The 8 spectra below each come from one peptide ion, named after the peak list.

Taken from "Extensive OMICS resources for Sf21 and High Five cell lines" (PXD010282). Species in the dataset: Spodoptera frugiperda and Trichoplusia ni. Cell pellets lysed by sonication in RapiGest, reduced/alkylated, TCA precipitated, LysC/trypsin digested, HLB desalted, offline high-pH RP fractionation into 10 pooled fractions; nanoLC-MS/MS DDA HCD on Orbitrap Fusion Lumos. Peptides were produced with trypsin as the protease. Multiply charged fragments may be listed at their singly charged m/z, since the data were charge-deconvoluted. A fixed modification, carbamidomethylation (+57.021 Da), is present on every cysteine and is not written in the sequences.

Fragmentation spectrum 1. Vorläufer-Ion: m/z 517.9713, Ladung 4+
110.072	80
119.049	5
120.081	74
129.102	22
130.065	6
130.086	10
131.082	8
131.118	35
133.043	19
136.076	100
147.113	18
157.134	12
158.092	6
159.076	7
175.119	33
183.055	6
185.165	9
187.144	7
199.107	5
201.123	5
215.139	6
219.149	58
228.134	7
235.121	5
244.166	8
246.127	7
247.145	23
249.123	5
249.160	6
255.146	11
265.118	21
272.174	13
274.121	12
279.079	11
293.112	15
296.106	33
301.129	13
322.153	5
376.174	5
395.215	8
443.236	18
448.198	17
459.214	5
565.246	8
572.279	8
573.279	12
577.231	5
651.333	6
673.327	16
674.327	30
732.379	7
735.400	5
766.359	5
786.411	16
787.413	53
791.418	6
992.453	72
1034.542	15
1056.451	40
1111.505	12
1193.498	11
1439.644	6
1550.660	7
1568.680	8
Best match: LCYEFYHPEDQQHM[+15.9949]R - 0.90
Elemental formula: C90H125N25O28S2
Calculated mass: 2067.8567 Da
Share of listed intensity explained: 46%
Peak annotations:
110.072	80 <imm. H>
119.049	5 <none>
120.081	74 <imm. F>
129.102	22 <none>
130.065	6 <none>
130.086	10 <none>
131.082	8 <none>
131.118	35 <none>
133.043	19 <imm. C(cam)>
136.076	100 <imm. Y>
147.113	18 <none>
157.134	12 <none>
158.092	6 <y1-NH3>
159.076	7 <none>
175.119	33 <y1>
183.055	6 <none>
185.165	9 <none>
187.144	7 <none>
199.107	5 <none>
201.123	5 <none>
215.139	6 <none>
219.149	58 <none>
228.134	7 <none>
235.121	5 <none>
244.166	8 <none>
246.127	7 <a2>
247.145	23 <none>
249.123	5 <none>
249.160	6 <none>
255.146	11 <none>
265.118	21 <none>
272.174	13 <none>
274.121	12 <b2>
279.079	11 <none>
293.112	15 <none>
296.106	33 <none>
301.129	13 <none>
322.153	5 <y2>
376.174	5 <none>
395.215	8 <y3-CH4SO>
443.236	18 <none>
448.198	17 <internal-FYH>
459.214	5 <y3>
565.246	8 <none>
572.279	8 <none>
573.279	12 <none>
577.231	5 <none>
651.333	6 <y5-CH4SO>
673.327	16 <none>
674.327	30 <none>
732.379	7 <none>
735.400	5 <none>
766.359	5 <y6-CH4SO>
786.411	16 <none>
787.413	53 <none>
791.418	6 <none>
992.453	72 <y8-CH4SO>
1034.542	15 <none>
1056.451	40 <y8>
1111.505	12 <none>
1193.498	11 <y9>
1439.644	6 <y11-CH4SO>
1550.660	7 <none>
1568.680	8 <y12-CH4SO>

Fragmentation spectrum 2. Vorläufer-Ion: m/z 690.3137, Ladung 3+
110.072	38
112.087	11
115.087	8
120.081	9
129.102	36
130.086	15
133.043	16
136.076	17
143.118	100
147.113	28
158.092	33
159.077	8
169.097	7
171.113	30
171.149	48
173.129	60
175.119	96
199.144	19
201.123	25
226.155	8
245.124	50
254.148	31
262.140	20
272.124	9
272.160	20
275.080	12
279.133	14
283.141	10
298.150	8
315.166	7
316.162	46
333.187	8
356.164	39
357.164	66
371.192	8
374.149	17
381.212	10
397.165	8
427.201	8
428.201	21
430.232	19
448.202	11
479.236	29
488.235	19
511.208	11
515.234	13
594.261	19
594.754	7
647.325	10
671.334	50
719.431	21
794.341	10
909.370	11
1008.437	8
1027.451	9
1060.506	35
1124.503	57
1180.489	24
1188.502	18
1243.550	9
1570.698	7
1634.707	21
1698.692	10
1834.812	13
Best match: GITVNCVHPGYVM[+15.9949]SDM[+15.9949]TR - 0.90
Elemental formula: C85H137N25O29S3
Calculated mass: 2067.9176 Da
Share of listed intensity explained: 39%
Peak annotations:
110.072	38 <imm. H>
112.087	11 <imm. R-NH3>
115.087	8 <none>
120.081	9 <none>
129.102	36 <none>
130.086	15 <none>
133.043	16 <imm. C(cam)>
136.076	17 <imm. Y>
143.118	100 <a2>
147.113	28 <none>
158.092	33 <y1-NH3>
159.077	8 <none>
169.097	7 <none>
171.113	30 <b2>
171.149	48 <none>
173.129	60 <none>
175.119	96 <y1>
199.144	19 <none>
201.123	25 <none>
226.155	8 <none>
245.124	50 <none>
254.148	31 <b3-H2O>
262.140	20 <none>
272.124	9 <none>
272.160	20 <b3>
275.080	12 <none>
279.133	14 <none>
283.141	10 <none>
298.150	8 <none>
315.166	7 <internal-TVN>
316.162	46 <none>
333.187	8 <none>
356.164	39 <none>
357.164	66 <none>
371.192	8 <none>
374.149	17 <internal-VNC>
381.212	10 <none>
397.165	8 <internal-CVH>
427.201	8 <none>
428.201	21 <none>
430.232	19 <none>
448.202	11 <none>
479.236	29 <none>
488.235	19 <none>
511.208	11 <internal-NCVH>
515.234	13 <none>
594.261	19 <none>
594.754	7 <y10++>
647.325	10 <none>
671.334	50 <none>
719.431	21 <none>
794.341	10 <none>
909.370	11 <none>
1008.437	8 <none>
1027.451	9 <y9-CH4SO>
1060.506	35 <none>
1124.503	57 <y10-CH4SO>
1180.489	24 <none>
1188.502	18 <y10>
1243.550	9 <none>
1570.698	7 <none>
1634.707	21 <y14-CH4SO>
1698.692	10 <y14>
1834.812	13 <y16-CH4SO>

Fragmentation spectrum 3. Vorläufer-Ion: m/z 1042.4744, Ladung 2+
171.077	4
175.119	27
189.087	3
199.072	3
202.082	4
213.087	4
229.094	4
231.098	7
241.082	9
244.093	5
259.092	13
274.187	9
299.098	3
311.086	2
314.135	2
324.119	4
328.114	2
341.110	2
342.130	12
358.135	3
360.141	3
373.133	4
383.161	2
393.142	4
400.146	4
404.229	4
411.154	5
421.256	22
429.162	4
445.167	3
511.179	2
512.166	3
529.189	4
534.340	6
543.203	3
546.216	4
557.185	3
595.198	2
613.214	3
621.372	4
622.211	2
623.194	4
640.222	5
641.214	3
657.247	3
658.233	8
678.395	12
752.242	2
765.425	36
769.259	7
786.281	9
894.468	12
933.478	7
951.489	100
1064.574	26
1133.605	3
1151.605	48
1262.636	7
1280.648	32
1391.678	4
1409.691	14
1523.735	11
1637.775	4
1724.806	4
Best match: EETSNNEESIGESGSIFVR - 0.99
Elemental formula: C85H134N24O37
Calculated mass: 2082.9342 Da
Share of listed intensity explained: 84%
Peak annotations:
171.077	4 <internal-TS-H2O>
175.119	27 <y1>
189.087	3 <internal-TS>
199.072	3 <none>
202.082	4 <internal-SN>
213.087	4 <none>
229.094	4 <internal-NN>
231.098	7 <a2>
241.082	9 <b2-H2O>
244.093	5 <internal-NE>
259.092	13 <b2>
274.187	9 <y2>
299.098	3 <none>
311.086	2 <none>
314.135	2 <none>
324.119	4 <none>
328.114	2 <none>
341.110	2 <none>
342.130	12 <b3-H2O>
358.135	3 <internal-NNE>
360.141	3 <b3>
373.133	4 <internal-NEE>
383.161	2 <none>
393.142	4 <none>
400.146	4 <none>
404.229	4 <y3-NH3>
411.154	5 <none>
421.256	22 <y3>
429.162	4 <b4-H2O>
445.167	3 <internal-SNNE>
511.179	2 <none>
512.166	3 <none>
529.189	4 <none>
534.340	6 <y4>
543.203	3 <b5-H2O>
546.216	4 <none>
557.185	3 <none>
595.198	2 <none>
613.214	3 <none>
621.372	4 <y5>
622.211	2 <none>
623.194	4 <none>
640.222	5 <none>
641.214	3 <none>
657.247	3 <b6-H2O>
658.233	8 <b6-NH3>
678.395	12 <y6>
752.242	2 <none>
765.425	36 <y7>
769.259	7 <none>
786.281	9 <none>
894.468	12 <y8>
933.478	7 <y9-H2O>
951.489	100 <y9>
1064.574	26 <y10>
1133.605	3 <y11-H2O>
1151.605	48 <y11>
1262.636	7 <y12-H2O>
1280.648	32 <y12>
1391.678	4 <y13-H2O>
1409.691	14 <y13>
1523.735	11 <y14>
1637.775	4 <y15>
1724.806	4 <y16>

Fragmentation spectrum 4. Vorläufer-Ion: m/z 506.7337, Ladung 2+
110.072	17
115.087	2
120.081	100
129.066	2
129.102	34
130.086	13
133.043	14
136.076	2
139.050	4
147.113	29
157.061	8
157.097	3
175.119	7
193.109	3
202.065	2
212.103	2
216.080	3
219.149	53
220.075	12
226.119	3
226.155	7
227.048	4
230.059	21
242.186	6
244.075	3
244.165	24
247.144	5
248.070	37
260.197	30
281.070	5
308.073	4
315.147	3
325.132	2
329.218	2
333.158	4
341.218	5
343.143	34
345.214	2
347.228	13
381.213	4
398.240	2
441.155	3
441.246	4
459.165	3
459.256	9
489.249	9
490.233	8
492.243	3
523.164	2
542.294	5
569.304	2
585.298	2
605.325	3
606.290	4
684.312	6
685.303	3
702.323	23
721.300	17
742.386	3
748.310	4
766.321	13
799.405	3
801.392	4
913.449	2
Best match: FVCM[+15.9949]GGTPK - 0.99
Elemental formula: C43H69N11O13S2
Calculated mass: 1011.4518 Da
Share of listed intensity explained: 52%
Peak annotations:
110.072	17 <none>
115.087	2 <none>
120.081	100 <imm. F>
129.066	2 <none>
129.102	34 <y1-H2O>
130.086	13 <y1-NH3>
133.043	14 <imm. C(cam)>
136.076	2 <none>
139.050	4 <none>
147.113	29 <y1>
157.061	8 <none>
157.097	3 <none>
175.119	7 <none>
193.109	3 <y4-NH3++>
202.065	2 <none>
212.103	2 <none>
216.080	3 <none>
219.149	53 <a2>
220.075	12 <none>
226.119	3 <none>
226.155	7 <y2-H2O>
227.048	4 <none>
230.059	21 <none>
242.186	6 <none>
244.075	3 <none>
244.165	24 <y2>
247.144	5 <b2>
248.070	37 <none>
260.197	30 <none>
281.070	5 <none>
308.073	4 <none>
315.147	3 <none>
325.132	2 <none>
329.218	2 <none>
333.158	4 <none>
341.218	5 <none>
343.143	34 <none>
345.214	2 <y3>
347.228	13 <none>
381.213	4 <none>
398.240	2 <none>
441.155	3 <none>
441.246	4 <y5-H2O>
459.165	3 <none>
459.256	9 <y5>
489.249	9 <none>
490.233	8 <none>
492.243	3 <none>
523.164	2 <none>
542.294	5 <y6-CH4SO>
569.304	2 <none>
585.298	2 <none>
605.325	3 <none>
606.290	4 <y6>
684.312	6 <none>
685.303	3 <none>
702.323	23 <y7-CH4SO>
721.300	17 <none>
742.386	3 <none>
748.310	4 <y7-H2O>
766.321	13 <y7>
799.405	3 <none>
801.392	4 <y8-CH4SO>
913.449	2 <none>

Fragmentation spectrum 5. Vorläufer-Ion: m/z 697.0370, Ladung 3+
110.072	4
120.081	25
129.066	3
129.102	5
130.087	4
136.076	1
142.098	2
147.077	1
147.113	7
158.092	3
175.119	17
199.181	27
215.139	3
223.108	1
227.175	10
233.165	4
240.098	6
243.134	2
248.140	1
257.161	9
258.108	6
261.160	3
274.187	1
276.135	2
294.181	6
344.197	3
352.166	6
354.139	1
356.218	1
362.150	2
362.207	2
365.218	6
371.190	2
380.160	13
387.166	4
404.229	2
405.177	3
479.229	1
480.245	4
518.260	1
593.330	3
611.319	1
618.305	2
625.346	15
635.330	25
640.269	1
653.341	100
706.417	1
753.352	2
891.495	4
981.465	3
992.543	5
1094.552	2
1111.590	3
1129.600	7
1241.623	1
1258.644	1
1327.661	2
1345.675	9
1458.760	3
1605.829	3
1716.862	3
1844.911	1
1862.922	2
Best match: LLEQFISEHTGQILDAFK - 0.99
Elemental formula: C96H149N23O29
Calculated mass: 2088.0892 Da
Share of listed intensity explained: 39%
Peak annotations:
110.072	4 <imm. H>
120.081	25 <imm. F>
129.066	3 <none>
129.102	5 <y1-H2O>
130.087	4 <y1-NH3>
136.076	1 <none>
142.098	2 <none>
147.077	1 <none>
147.113	7 <y1>
158.092	3 <none>
175.119	17 <none>
199.181	27 <a2>
215.139	3 <none>
223.108	1 <none>
227.175	10 <b2>
233.165	4 <none>
240.098	6 <none>
243.134	2 <none>
248.140	1 <none>
257.161	9 <none>
258.108	6 <none>
261.160	3 <none>
274.187	1 <none>
276.135	2 <none>
294.181	6 <y2>
344.197	3 <none>
352.166	6 <none>
354.139	1 <internal-SEH>
356.218	1 <b3>
362.150	2 <none>
362.207	2 <none>
365.218	6 <y3>
371.190	2 <internal-LEQ>
380.160	13 <none>
387.166	4 <internal-EQF-H2O>
404.229	2 <none>
405.177	3 <internal-EQF>
479.229	1 <none>
480.245	4 <y4>
518.260	1 <internal-LEQF>
593.330	3 <y5>
611.319	1 <none>
618.305	2 <none>
625.346	15 <none>
635.330	25 <none>
640.269	1 <none>
653.341	100 <none>
706.417	1 <y6>
753.352	2 <none>
891.495	4 <y8>
981.465	3 <none>
992.543	5 <y9>
1094.552	2 <none>
1111.590	3 <y10-H2O>
1129.600	7 <y10>
1241.623	1 <y11-NH3>
1258.644	1 <y11>
1327.661	2 <y12-H2O>
1345.675	9 <y12>
1458.760	3 <y13>
1605.829	3 <y14>
1716.862	3 <y15-NH3>
1844.911	1 <y16-H2O>
1862.922	2 <y16>

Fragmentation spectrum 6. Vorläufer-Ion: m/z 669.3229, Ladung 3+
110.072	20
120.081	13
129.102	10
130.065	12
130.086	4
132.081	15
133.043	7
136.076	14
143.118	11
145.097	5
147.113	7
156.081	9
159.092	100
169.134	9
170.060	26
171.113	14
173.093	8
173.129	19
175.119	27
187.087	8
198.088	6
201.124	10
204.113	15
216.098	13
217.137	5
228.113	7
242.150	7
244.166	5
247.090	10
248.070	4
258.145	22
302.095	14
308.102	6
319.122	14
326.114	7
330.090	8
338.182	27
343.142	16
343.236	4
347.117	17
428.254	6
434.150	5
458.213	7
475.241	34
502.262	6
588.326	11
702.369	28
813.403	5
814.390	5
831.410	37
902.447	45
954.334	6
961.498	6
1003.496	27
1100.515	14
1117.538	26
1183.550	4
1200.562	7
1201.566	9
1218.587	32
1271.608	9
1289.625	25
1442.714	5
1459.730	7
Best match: WCSLGLATNTAENIHYR - 0.99
Elemental formula: C87H132N26O27S
Calculated mass: 2004.9476 Da
Share of listed intensity explained: 73%
Peak annotations:
110.072	20 <imm. H>
120.081	13 <none>
129.102	10 <none>
130.065	12 <none>
130.086	4 <none>
132.081	15 <none>
133.043	7 <imm. C(cam)>
136.076	14 <imm. Y>
143.118	11 <internal-LG-CO>
145.097	5 <internal-AT-CO>
147.113	7 <none>
156.081	9 <none>
159.092	100 <imm. W>
169.134	9 <none>
170.060	26 <none>
171.113	14 <internal-LG>
173.093	8 <internal-AT>
173.129	19 <internal-SL-CO>
175.119	27 <y1>
187.087	8 <none>
198.088	6 <internal-TN-H2O>
201.124	10 <internal-SL>
204.113	15 <none>
216.098	13 <internal-TN>
217.137	5 <none>
228.113	7 <none>
242.150	7 <internal-GLA>
244.166	5 <none>
247.090	10 <none>
248.070	4 <internal-CS>
258.145	22 <internal-SLG>
302.095	14 <none>
308.102	6 <none>
319.122	14 <a2>
326.114	7 <none>
330.090	8 <none>
338.182	27 <y2>
343.142	16 <none>
343.236	4 <none>
347.117	17 <b2>
428.254	6 <none>
434.150	5 <b3>
458.213	7 <y3-NH3>
475.241	34 <y3>
502.262	6 <none>
588.326	11 <y4>
702.369	28 <y5>
813.403	5 <y6-H2O>
814.390	5 <y6-NH3>
831.410	37 <y6>
902.447	45 <y7>
954.334	6 <none>
961.498	6 <none>
1003.496	27 <y8>
1100.515	14 <y9-NH3>
1117.538	26 <y9>
1183.550	4 <none>
1200.562	7 <none>
1201.566	9 <y10-NH3>
1218.587	32 <y10>
1271.608	9 <y11-H2O>
1289.625	25 <y11>
1442.714	5 <y13-NH3>
1459.730	7 <y13>

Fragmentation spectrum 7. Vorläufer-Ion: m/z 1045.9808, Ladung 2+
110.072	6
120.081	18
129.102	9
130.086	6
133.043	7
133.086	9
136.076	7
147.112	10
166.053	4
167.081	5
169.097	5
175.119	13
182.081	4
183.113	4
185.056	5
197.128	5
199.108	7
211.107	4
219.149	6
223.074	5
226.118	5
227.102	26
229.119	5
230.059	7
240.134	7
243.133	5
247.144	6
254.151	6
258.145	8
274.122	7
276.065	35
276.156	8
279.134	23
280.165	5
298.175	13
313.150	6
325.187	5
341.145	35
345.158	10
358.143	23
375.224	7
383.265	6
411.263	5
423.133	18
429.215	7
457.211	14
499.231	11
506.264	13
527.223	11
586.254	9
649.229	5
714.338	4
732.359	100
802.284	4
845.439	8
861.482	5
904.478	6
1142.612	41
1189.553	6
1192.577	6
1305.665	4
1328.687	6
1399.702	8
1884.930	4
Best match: CDFPENWPSLIPEMVEK - 0.99
Elemental formula: C94H139N21O29S2
Calculated mass: 2089.9489 Da
Share of listed intensity explained: 66%
Peak annotations:
110.072	6 <none>
120.081	18 <imm. F>
129.102	9 <y1-H2O>
130.086	6 <y1-NH3>
133.043	7 <a1>
133.086	9 <none>
136.076	7 <none>
147.112	10 <y1>
166.053	4 <none>
167.081	5 <none>
169.097	5 <none>
175.119	13 <none>
182.081	4 <none>
183.113	4 <none>
185.056	5 <none>
197.128	5 <none>
199.108	7 <internal-PE-CO>
211.107	4 <internal-VE-H2O>
219.149	6 <none>
223.074	5 <none>
226.118	5 <none>
227.102	26 <internal-PE>
229.119	5 <internal-VE>
230.059	7 <none>
240.134	7 <none>
243.133	5 <none>
247.144	6 <none>
254.151	6 <none>
258.145	8 <y2-H2O>
274.122	7 <none>
276.065	35 <b2>
276.156	8 <y2>
279.134	23 <none>
280.165	5 <internal-PSL-H2O>
298.175	13 <internal-PSL>
313.150	6 <none>
325.187	5 <none>
341.145	35 <internal-PEN>
345.158	10 <none>
358.143	23 <internal-PEM>
375.224	7 <y3>
383.265	6 <none>
411.263	5 <internal-PSLI>
423.133	18 <b3>
429.215	7 <none>
457.211	14 <internal-PEMV>
499.231	11 <none>
506.264	13 <y4>
527.223	11 <internal-PENW>
586.254	9 <internal-PEMVE>
649.229	5 <b5>
714.338	4 <none>
732.359	100 <y6>
802.284	4 <none>
845.439	8 <y7>
861.482	5 <none>
904.478	6 <none>
1142.612	41 <y10>
1189.553	6 <none>
1192.577	6 <none>
1305.665	4 <none>
1328.687	6 <y11>
1399.702	8 <none>
1884.930	4 <none>

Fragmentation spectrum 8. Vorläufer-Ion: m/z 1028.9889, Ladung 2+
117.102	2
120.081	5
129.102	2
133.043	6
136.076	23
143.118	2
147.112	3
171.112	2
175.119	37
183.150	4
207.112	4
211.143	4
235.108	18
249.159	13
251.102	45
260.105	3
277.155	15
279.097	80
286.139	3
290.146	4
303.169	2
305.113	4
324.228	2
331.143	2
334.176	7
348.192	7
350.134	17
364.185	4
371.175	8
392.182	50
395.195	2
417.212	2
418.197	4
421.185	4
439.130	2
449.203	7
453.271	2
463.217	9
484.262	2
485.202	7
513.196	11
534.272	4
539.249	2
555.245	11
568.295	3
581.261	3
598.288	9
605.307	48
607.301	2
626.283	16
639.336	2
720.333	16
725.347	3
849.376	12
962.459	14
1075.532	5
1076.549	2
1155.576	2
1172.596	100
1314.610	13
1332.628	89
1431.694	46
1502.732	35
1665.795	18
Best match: DYIYAVCPLLEDALMDR - 0.99
Elemental formula: C91H141N21O29S2
Calculated mass: 2055.9645 Da
Share of listed intensity explained: 89%
Peak annotations:
117.102	2 <none>
120.081	5 <none>
129.102	2 <none>
133.043	6 <imm. C(cam)>
136.076	23 <imm. Y>
143.118	2 <internal-AV-CO>
147.112	3 <none>
171.112	2 <internal-AV>
175.119	37 <y1>
183.150	4 <internal-PL-CO>
207.112	4 <internal-YA-CO>
211.143	4 <internal-PL>
235.108	18 <internal-YA>
249.159	13 <internal-YI-CO>
251.102	45 <a2>
260.105	3 <internal-VC>
277.155	15 <internal-YI>
279.097	80 <b2>
286.139	3 <none>
290.146	4 <y2>
303.169	2 <none>
305.113	4 <none>
324.228	2 <internal-PLL>
331.143	2 <internal-AVC>
334.176	7 <internal-YAV>
348.192	7 <internal-IYA>
350.134	17 <none>
364.185	4 <a3>
371.175	8 <internal-CPL>
392.182	50 <b3>
395.195	2 <none>
417.212	2 <none>
418.197	4 <none>
421.185	4 <y3>
439.130	2 <none>
449.203	7 <none>
453.271	2 <internal-PLLE>
463.217	9 <none>
484.262	2 <none>
485.202	7 <none>
513.196	11 <none>
534.272	4 <y4>
539.249	2 <none>
555.245	11 <b4>
568.295	3 <internal-PLLED>
581.261	3 <none>
598.288	9 <a5>
605.307	48 <y5>
607.301	2 <none>
626.283	16 <b5>
639.336	2 <internal-PLLEDA>
720.333	16 <y6>
725.347	3 <b6>
849.376	12 <y7>
962.459	14 <y8>
1075.532	5 <none>
1076.549	2 <none>
1155.576	2 <y10-NH3>
1172.596	100 <y10>
1314.610	13 <y11-H2O>
1332.628	89 <y11>
1431.694	46 <y12>
1502.732	35 <y13>
1665.795	18 <y14>